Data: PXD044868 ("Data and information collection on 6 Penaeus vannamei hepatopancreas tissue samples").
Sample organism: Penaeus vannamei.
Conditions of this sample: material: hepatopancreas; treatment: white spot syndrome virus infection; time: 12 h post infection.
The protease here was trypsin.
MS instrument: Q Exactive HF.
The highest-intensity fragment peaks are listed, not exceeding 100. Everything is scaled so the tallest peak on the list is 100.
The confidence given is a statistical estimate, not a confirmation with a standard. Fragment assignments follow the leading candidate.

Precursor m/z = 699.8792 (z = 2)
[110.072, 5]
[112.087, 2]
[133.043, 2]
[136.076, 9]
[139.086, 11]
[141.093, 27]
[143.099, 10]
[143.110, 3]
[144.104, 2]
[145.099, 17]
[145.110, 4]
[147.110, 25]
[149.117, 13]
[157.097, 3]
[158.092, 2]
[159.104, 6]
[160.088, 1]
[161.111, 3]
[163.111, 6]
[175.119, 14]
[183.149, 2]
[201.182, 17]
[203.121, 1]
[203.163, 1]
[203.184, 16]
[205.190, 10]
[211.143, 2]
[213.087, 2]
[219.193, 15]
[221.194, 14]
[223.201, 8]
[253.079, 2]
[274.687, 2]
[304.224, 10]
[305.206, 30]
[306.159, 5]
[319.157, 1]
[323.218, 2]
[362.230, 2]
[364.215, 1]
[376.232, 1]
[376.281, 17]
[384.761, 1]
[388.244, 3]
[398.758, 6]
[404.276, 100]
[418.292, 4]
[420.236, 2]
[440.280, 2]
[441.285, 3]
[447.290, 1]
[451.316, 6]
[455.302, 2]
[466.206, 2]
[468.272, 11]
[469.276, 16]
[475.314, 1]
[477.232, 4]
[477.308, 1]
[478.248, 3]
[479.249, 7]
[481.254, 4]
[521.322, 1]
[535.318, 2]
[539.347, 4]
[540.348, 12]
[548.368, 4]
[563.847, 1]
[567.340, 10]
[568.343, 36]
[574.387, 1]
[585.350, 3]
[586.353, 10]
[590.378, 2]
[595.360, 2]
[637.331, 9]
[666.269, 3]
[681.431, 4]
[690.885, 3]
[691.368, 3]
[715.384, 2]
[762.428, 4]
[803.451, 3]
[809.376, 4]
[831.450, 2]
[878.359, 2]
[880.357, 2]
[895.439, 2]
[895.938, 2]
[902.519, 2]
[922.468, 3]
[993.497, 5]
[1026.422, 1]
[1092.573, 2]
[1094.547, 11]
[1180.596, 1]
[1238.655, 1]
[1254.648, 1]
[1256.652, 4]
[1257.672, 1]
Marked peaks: y1 +R (175.119); y5 (637.331); y7 +GD (809.376); y8 +I (922.468); y9 +A (993.497); b3 +[+304.2054]-TAI (590.378); b5 +GD (762.428); y1-NH3 (158.092); p-NH3++ (691.368); immonium R-NH3 (112.087); immonium Y (136.076)
Candidate sequences: {"[+304.2054]-TAIGDYLGER": "90%"}
Modifications: an iTRAQ 8-plex tag on the N-terminus | Calculated mass: 1397.7457 Da | Share of listed intensity explained: 8% | Bond coverage: 5 of 9 | Protein: Putative cytohesin-1-like (C7M84_006721, A0A3R7QCX5) | Location: 103-112 | Measured neutral mass: 1397.744 Da | Residues the ladder does not order: G4-D5, Y6-E9